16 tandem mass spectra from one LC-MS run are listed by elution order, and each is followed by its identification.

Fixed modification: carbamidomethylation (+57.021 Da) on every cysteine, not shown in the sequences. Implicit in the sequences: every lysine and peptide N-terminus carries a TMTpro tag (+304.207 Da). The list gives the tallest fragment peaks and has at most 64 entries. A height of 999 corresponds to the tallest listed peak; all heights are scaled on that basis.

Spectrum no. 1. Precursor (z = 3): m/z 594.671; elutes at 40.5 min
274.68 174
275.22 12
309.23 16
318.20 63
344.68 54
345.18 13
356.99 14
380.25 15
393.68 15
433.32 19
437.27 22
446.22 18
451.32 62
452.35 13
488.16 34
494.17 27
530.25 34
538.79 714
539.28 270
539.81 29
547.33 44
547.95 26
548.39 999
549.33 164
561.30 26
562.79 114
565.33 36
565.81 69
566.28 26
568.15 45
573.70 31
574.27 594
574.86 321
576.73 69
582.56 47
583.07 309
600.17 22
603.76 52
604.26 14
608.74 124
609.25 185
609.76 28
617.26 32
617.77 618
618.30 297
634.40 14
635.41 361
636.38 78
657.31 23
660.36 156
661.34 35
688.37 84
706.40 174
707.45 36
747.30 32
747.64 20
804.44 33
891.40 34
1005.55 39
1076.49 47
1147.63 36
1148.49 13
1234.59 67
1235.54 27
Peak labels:
- 274.68: y2(2+)
- 318.20: y3(2+)
- 451.32: y1
- 452.35: y1 iso1
- 538.79: b8(2+)
- 548.39: y2
- 549.33: y2 iso1
- 561.30: b2
- 565.33: b9-18(2+)
- 574.27: b9(2+)
- 608.74: b10-18(2+)
- 617.77: b10(2+)
- 635.41: y3
- 636.38: y3 iso1
- 657.31: b11-18(2+)
- 660.36: b3
- 661.34: b3 iso1
- 688.37: y4-18
- 706.40: y4
- 707.45: y4 iso1
- 747.30: b4
- 804.44: b5
- 1005.55: b7
- 1076.49: b8
- 1147.63: b9
- 1148.49: b9 iso1
- 1234.59: b10
- 1235.54: b10 iso1
Proposed peptide: QQVSGSNAASPK
Estimated confidence: 0.99
Close rivals: none close
Explained intensity: 67%; Species: Streptomyces formicae

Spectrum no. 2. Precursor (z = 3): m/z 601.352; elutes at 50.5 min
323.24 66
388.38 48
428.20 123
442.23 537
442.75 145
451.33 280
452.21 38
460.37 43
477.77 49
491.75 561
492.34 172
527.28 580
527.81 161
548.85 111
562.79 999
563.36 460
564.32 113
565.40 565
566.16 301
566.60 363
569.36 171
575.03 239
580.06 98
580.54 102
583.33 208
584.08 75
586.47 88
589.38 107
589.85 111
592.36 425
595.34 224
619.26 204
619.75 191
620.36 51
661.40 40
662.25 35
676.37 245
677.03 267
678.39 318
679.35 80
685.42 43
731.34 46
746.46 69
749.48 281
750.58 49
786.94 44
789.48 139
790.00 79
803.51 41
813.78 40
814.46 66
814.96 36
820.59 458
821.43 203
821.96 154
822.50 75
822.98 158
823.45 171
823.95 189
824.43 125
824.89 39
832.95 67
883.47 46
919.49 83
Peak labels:
- 442.23: b6(2+)
- 451.33: y1
- 452.21: y1 iso1
- 460.37: y6(2+)
- 491.75: b7(2+)
- 527.28: b8(2+)
- 562.79: b9(2+)
- 565.40: y2
- 592.36: b3
- 595.34: p-18(3+)
- 619.26: b10(2+)
- 676.37: b11(2+)
- 678.39: y3
- 679.35: y3 iso1
- 746.46: b5
- 749.48: y4
- 750.58: y4 iso1
- 803.51: y5-17
- 820.59: y5
- 821.43: y5 iso1
- 883.47: b6
- 919.49: y6
Proposed peptide: SAEPGHVAALNK
Estimated confidence: 0.99
Close rivals: none close
Explained intensity: 54%; Species: Streptomyces formicae

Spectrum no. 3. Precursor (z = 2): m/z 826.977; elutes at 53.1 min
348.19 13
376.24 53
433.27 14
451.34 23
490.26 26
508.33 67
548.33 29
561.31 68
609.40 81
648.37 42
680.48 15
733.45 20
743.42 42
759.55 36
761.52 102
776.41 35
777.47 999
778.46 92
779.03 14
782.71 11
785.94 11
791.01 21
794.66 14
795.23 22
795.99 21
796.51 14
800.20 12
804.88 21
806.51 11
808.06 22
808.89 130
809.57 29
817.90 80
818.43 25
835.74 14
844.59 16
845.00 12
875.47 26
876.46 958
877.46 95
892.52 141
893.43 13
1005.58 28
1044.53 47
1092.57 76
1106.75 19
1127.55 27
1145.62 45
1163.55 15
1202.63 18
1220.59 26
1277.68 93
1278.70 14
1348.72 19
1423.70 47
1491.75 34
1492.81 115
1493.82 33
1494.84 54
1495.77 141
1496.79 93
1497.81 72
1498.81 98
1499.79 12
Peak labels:
- 376.24: b1
- 451.34: y1
- 490.26: b3
- 508.33: y2
- 561.31: b4
- 609.40: y3
- 648.37: b5
- 743.42: b6-18
- 759.55: y5-18
- 761.52: b6
- 777.47: y5
- 778.46: y5 iso1
- 817.90: p-18(2+)
- 875.47: y6-17
- 876.46: b7
- 877.46: b7 iso1
- 892.52: y6
- 893.43: y6 iso1
- 1005.58: y7
- 1044.53: b9
- 1092.57: y8
- 1127.55: b10-18
- 1220.59: y10
- 1277.68: y11
- 1278.70: y11 iso1
Proposed peptide: AGGASIDPATGK
Estimated confidence: 0.99
Close rivals: none close
Explained intensity: 71%; Species: Streptomyces formicae

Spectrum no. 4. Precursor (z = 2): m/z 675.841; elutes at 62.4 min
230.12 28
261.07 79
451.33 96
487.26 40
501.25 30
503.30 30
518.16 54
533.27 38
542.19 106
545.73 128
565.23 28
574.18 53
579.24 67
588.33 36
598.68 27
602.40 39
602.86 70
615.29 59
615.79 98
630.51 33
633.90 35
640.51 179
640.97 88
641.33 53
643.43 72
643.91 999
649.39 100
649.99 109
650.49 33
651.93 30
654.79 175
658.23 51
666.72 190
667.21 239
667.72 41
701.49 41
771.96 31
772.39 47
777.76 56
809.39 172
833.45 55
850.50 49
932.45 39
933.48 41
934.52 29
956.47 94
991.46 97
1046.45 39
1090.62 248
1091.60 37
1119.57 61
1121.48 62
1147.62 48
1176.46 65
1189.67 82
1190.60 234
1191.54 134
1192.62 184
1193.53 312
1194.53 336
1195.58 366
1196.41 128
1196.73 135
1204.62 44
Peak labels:
- 533.27: b2
- 542.19: y4
- 666.72: p-18(2+)
- 809.39: b4
- 932.45: y7
- 956.47: b5
- 1119.57: b6
- 1176.46: b7
Proposed peptide: NNFEFYGR
Estimated confidence: 0.90
Close rivals: none close
Explained intensity: 11%; Species: Streptomyces formicae

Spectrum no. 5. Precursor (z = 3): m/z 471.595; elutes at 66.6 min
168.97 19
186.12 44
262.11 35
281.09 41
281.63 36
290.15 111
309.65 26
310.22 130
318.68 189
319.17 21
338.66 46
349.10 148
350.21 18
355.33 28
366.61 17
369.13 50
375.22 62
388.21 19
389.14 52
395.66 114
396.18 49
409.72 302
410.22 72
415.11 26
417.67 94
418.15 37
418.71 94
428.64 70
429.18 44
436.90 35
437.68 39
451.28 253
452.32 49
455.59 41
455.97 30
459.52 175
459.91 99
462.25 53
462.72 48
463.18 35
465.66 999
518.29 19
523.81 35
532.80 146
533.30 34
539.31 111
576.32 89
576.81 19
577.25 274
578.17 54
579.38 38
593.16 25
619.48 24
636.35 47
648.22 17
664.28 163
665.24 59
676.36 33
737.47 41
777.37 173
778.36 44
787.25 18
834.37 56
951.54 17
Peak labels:
- 262.11: y2
- 318.68: b3(2+)
- 338.66: y6(2+)
- 349.10: y3
- 350.21: y3 iso1
- 389.14: y7(2+)
- 409.72: b5-18(2+)
- 418.71: b5(2+)
- 437.68: y8(2+)
- 462.25: y4
- 465.66: p-18(3+)
- 523.81: b7-18(2+)
- 532.80: b7(2+)
- 539.31: b2
- 576.32: b8(2+)
- 577.25: y5
- 578.17: y5 iso1
- 636.35: b3
- 676.36: y6
- 737.47: b4
- 777.37: y7
- 778.36: y7 iso1
- 951.54: b6
Proposed peptide: FSPTVDLSSR
Estimated confidence: 0.99
Close rivals: none close
Explained intensity: 56%; Species: Streptomyces formicae

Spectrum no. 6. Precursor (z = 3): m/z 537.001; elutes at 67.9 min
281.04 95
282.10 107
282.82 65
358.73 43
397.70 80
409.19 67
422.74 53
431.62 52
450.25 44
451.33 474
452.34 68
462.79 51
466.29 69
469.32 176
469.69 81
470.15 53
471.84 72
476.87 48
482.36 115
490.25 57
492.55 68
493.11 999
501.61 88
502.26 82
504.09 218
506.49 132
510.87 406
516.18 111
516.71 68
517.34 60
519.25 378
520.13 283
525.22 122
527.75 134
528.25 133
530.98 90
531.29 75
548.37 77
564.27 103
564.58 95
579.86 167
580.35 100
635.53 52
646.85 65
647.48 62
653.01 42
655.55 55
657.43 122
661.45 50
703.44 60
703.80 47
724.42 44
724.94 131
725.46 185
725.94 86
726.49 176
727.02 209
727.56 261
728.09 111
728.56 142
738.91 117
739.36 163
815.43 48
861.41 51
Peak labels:
- 397.70: y7(2+)
- 476.87: b7(2+)
- 490.25: y10(2+)
- 657.43: y6
- 661.45: b11(2+)
- 815.43: b6
Proposed peptide: IVIAGGHGQIALR
Estimated confidence: 0.90
Close rivals: none close
Explained intensity: 5%

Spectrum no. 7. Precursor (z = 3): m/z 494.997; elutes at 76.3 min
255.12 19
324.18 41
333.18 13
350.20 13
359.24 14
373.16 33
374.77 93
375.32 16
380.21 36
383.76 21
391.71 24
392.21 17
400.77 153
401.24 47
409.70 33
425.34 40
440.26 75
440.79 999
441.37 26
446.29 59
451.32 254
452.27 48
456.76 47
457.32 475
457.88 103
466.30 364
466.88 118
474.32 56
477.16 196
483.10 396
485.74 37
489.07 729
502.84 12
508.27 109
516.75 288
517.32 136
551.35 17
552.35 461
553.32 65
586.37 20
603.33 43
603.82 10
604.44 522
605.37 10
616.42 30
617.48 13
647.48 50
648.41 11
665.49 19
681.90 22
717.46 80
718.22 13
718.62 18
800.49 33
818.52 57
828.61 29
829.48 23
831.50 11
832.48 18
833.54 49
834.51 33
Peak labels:
- 374.77: y4-18(2+)
- 383.76: y4(2+)
- 400.77: b5-18(2+)
- 451.32: y1
- 452.27: y1 iso1
- 457.32: b6-18(2+)
- 466.30: b6(2+)
- 489.07: p-18(3+)
- 508.27: b7-18(2+) or b7-17(2+)
- 516.75: b7(2+)
- 517.32: b2
- 552.35: y2
- 553.32: y2 iso1
- 616.42: b3
- 617.48: b3 iso1
- 647.48: y3-18
- 648.41: y3-18 iso1
- 717.46: b4
- 800.49: b5-18
- 818.52: b5
Proposed peptide: VLVTTLTK
Estimated confidence: 0.99
Close rivals: none close
Explained intensity: 51%; Species: Streptomyces formicae

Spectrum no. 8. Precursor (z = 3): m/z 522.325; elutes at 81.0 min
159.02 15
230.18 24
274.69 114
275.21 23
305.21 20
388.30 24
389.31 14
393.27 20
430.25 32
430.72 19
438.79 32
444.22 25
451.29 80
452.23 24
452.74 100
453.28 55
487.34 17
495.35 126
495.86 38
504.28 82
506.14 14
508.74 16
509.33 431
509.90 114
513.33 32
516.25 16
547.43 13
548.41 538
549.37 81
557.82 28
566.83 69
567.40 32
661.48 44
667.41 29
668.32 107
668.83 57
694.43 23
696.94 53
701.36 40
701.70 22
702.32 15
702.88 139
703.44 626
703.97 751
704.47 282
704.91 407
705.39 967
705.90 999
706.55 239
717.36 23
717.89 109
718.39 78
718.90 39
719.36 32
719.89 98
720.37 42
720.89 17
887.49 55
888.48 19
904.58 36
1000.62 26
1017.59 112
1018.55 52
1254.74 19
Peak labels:
- 159.02: immonium W
- 274.69: y2(2+)
- 451.29: y1
- 452.23: y1 iso1
- 452.74: b4(2+)
- 504.28: a2
- 509.33: b5(2+)
- 548.41: y2
- 549.37: y2 iso1
- 557.82: b6(2+)
- 661.48: y3
- 701.36: b3-17
- 718.39: b3
- 887.49: b4-17
- 888.48: b4-17 iso1
- 904.58: b4
- 1000.62: b5-17
- 1017.59: b5
- 1018.55: b5 iso1
Proposed peptide: RAWWLPK
Estimated confidence: 0.98
Close rivals: none close
Explained intensity: 25%; Species: Streptomyces formicae

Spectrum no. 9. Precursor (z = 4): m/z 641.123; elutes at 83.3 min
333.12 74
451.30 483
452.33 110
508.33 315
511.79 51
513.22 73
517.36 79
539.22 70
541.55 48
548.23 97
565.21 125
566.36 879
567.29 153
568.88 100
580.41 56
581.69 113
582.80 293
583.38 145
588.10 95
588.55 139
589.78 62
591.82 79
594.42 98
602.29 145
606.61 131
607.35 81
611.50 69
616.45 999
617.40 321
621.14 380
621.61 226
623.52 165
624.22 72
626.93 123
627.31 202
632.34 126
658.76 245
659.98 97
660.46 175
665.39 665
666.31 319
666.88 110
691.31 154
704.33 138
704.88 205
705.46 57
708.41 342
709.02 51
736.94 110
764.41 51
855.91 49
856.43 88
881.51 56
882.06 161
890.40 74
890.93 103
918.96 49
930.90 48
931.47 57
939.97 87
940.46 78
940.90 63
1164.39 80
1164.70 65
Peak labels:
- 451.30: y1
- 452.33: y1 iso1
- 517.36: b2
- 548.23: y2-18
- 566.36: y2
- 567.29: y2 iso1
- 588.55: a3
- 606.61: b9(2+)
- 616.45: b3
- 617.40: b3 iso1
- 665.39: y3
- 666.31: y3 iso1
- 704.88: y11(2+)
- 764.41: y4
- 856.43: b14(2+)
Proposed peptide: VIVPPNTEGTALDVSVVDK
Estimated confidence: 0.90
Close rivals: none close
Explained intensity: 45%; Species: Streptomyces formicae

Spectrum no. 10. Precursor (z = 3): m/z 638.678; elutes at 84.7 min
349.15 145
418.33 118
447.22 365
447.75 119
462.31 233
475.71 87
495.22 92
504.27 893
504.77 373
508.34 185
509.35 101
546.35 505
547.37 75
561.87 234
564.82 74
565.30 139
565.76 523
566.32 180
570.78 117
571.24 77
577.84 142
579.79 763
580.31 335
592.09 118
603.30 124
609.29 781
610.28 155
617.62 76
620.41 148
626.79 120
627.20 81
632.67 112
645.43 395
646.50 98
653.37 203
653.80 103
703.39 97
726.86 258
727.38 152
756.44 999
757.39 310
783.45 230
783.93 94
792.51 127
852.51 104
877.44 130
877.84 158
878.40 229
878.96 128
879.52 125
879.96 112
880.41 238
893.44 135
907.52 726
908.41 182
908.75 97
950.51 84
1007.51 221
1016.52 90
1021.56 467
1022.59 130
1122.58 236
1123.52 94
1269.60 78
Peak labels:
- 349.15: y3
- 418.33: b1
- 447.22: y7(2+)
- 462.31: y4
- 475.71: y8(2+)
- 504.27: y9(2+)
- 546.35: b2
- 547.37: b2 iso1
- 561.87: y10(2+)
- 570.78: b8-18(2+)
- 579.79: b8(2+)
- 609.29: y5
- 610.28: y5 iso1
- 617.62: a3
- 632.67: p-18(3+)
- 645.43: b3
- 646.50: b3 iso1
- 653.37: b9(2+)
- 726.86: b10(2+)
- 756.44: y6
- 757.39: y6 iso1
- 783.45: b11(2+)
- 792.51: b4
- 893.44: y7
- 907.52: b5
- 908.41: b5 iso1
- 950.51: y8
- 1007.51: y9
- 1021.56: b7
- 1022.59: b7 iso1
- 1122.58: y10
- 1123.52: y10 iso1
- 1269.60: y11
Proposed peptide: LQVFDGGHFFISSR
Estimated confidence: 0.99
Close rivals: none close
Explained intensity: 67%; Species: Streptomyces formicae

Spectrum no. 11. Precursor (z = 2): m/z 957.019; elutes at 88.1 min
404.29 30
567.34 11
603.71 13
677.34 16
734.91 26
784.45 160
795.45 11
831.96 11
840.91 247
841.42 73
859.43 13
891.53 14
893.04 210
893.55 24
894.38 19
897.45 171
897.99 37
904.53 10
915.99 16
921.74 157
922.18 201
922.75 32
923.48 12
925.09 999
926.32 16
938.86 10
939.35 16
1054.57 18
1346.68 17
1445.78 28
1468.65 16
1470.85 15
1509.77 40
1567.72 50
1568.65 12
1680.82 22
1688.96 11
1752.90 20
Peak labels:
- 404.29: b1
- 784.45: y8-18
- 841.42: y9-18
- 1470.85: b11
- 1567.72: b13-17
- 1568.65: b13-17 iso1
Proposed peptide: VYGAM[Oxidation]LVGM[Oxidation]LVGGGPR
Estimated confidence: 0.90
Close rivals: none close
Explained intensity: 12%; Species: Streptomyces formicae

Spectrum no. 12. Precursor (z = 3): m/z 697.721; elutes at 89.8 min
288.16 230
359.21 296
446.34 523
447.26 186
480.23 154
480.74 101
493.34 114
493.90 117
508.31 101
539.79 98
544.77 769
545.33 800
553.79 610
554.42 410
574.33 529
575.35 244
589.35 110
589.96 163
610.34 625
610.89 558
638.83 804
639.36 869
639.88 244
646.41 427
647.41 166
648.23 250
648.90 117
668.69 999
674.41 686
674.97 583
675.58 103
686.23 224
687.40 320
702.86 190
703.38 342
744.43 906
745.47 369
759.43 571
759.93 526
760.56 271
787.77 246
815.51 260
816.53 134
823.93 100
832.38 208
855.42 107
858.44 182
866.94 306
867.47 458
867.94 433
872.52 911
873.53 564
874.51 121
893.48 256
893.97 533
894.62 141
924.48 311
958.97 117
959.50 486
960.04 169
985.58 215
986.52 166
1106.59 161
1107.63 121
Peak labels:
- 288.16: y2
- 359.21: y3
- 446.34: y4
- 447.26: y4 iso1
- 493.34: y10(2+)
- 574.33: y5
- 610.34: b9(2+)
- 638.83: b10(2+)
- 646.41: b4
- 647.41: b4 iso1
- 674.41: b11(2+)
- 687.40: y6
- 702.86: b12(2+)
- 744.43: y7
- 745.47: y7 iso1
- 815.51: y8
- 816.53: y8 iso1
- 823.93: b14(2+)
- 858.44: b6
- 866.94: b15(2+)
- 872.52: y9
- 873.53: y9 iso1
- 893.48: b16-18(2+)
- 958.97: b17(2+)
- 959.50: b7
- 985.58: y10
- 986.52: y10 iso1
- 1106.59: b8
- 1107.63: b8 iso1
Proposed peptide: VGNAPDTFLGAGLQSALR
Estimated confidence: 0.99
Close rivals: none close
Explained intensity: 46%; Species: Streptomyces formicae

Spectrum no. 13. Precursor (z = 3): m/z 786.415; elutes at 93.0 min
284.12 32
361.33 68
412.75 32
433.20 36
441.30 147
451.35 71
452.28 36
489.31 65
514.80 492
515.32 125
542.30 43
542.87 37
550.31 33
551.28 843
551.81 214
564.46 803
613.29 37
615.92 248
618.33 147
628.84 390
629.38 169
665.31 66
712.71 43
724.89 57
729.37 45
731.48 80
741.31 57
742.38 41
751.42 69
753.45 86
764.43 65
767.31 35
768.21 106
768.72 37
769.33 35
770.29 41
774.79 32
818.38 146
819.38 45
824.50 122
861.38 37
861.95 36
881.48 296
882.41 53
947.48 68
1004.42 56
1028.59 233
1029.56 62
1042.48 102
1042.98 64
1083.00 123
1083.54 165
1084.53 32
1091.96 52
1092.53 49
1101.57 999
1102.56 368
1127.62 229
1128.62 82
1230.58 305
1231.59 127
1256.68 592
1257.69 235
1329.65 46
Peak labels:
- 361.33: y3
- 441.30: b6(2+)
- 489.31: y4
- 514.80: b7(2+)
- 542.30: y10-18(2+)
- 551.28: y10(2+)
- 564.46: b8(2+)
- 615.92: y11(2+)
- 618.33: y5
- 628.84: b9(2+)
- 665.31: y12(2+)
- 731.48: y6
- 753.45: b4
- 767.31: y14(2+)
- 818.38: y7
- 819.38: y7 iso1
- 824.50: b5
- 881.48: b6
- 882.41: b6 iso1
- 947.48: y8
- 1004.42: y9
- 1028.59: b7
- 1029.56: b7 iso1
- 1042.48: b17(2+)
- 1083.00: b18-18(2+)
- 1101.57: y10
- 1102.56: y10 iso1
- 1127.62: b8
- 1128.62: b8 iso1
- 1230.58: y11
- 1231.59: y11 iso1
- 1256.68: b9
- 1257.69: b9 iso1
- 1329.65: y12
Proposed peptide: FSTLAGFVEPGESIEQSVR
Estimated confidence: 0.99
Close rivals: none close
Explained intensity: 81%; Species: Streptomyces formicae

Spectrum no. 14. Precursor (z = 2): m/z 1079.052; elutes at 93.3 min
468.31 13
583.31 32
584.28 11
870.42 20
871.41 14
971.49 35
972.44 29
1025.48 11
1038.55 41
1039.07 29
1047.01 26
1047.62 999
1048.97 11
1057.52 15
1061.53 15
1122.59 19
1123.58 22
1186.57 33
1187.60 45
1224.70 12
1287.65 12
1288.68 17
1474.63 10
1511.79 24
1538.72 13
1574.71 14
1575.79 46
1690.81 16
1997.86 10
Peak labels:
- 468.31: b1
- 583.31: b2
- 584.28: b2 iso1
- 870.42: b4
- 871.41: b4 iso1
- 971.49: b5
- 1186.57: y10
Proposed peptide: YDTWTPEQLVNLAM[Oxidation]R
Estimated confidence: 0.90
Close rivals: none close
Explained intensity: 10%; Species: Streptomyces formicae

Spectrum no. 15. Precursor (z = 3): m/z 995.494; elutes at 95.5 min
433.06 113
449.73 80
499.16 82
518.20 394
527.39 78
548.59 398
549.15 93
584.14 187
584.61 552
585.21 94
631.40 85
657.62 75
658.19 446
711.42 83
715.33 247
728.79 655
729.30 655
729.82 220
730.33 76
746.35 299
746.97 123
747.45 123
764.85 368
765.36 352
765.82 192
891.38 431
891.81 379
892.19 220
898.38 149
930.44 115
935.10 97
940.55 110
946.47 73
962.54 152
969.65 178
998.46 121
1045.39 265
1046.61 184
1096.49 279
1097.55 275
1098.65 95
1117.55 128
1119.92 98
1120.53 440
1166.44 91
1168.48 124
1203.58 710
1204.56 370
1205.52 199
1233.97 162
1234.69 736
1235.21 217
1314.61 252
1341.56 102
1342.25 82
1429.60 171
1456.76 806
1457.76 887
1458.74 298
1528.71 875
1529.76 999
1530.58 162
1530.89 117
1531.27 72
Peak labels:
- 518.20: y4
- 631.40: y5
- 715.33: b10(2+)
- 728.79: y14(2+)
- 746.35: y6
- 764.85: b11(2+)
- 891.38: b14(2+)
- 898.38: b5
- 930.44: y8
- 935.10: b15(2+)
- 1045.39: y9
- 1096.49: b7
- 1120.53: b19(2+)
- 1203.58: y11
- 1204.56: y11 iso1
- 1233.97: b21(2+)
- 1314.61: b9
- 1429.60: b10
- 1456.76: y14
- 1457.76: y14 iso1
- 1528.71: b11
- 1529.76: b11 iso1
Proposed peptide: EGDEYVVAFDVPGVSADAIDIDVER
Estimated confidence: 0.90
Close rivals: none close
Explained intensity: 52%; Species: Streptomyces formicae

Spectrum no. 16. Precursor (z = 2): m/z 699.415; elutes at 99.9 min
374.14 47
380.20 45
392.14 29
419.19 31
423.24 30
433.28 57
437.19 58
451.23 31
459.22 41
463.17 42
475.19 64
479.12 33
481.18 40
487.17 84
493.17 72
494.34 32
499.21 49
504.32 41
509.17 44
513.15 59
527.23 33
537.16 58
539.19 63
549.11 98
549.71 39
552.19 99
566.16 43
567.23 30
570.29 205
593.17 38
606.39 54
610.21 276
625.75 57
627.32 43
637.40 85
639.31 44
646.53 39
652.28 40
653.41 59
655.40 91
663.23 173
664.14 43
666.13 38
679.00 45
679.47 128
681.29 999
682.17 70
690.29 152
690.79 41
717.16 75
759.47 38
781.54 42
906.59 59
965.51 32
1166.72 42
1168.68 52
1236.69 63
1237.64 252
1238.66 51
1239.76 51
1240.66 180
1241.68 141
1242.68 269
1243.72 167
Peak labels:
- 433.28: b2
- 504.32: b3
- 639.31: y5
- 690.29: p-18(2+)
- 759.47: b6
- 781.54: y7
- 906.59: b7
- 965.51: y9
- 1166.72: b9
Proposed peptide: GAAIAAFFLGR
Estimated confidence: 0.90
Close rivals: none close
Explained intensity: 9%; Species: Streptomyces formicae

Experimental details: Taxonomy: Streptomyces formicae. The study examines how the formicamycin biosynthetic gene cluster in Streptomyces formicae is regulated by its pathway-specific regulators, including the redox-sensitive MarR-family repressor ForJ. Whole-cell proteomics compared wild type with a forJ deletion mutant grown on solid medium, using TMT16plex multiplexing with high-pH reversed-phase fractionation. Recorded for this sample: material: whole-cell biomass; medium: SFM agar; time: 5 days growth. Protein digestion was performed with trypsin. Mass spectrometer: Orbitrap Eclipse. Fragmentation method: CID. The fragment scans are low resolution (about ±0.5 m/z).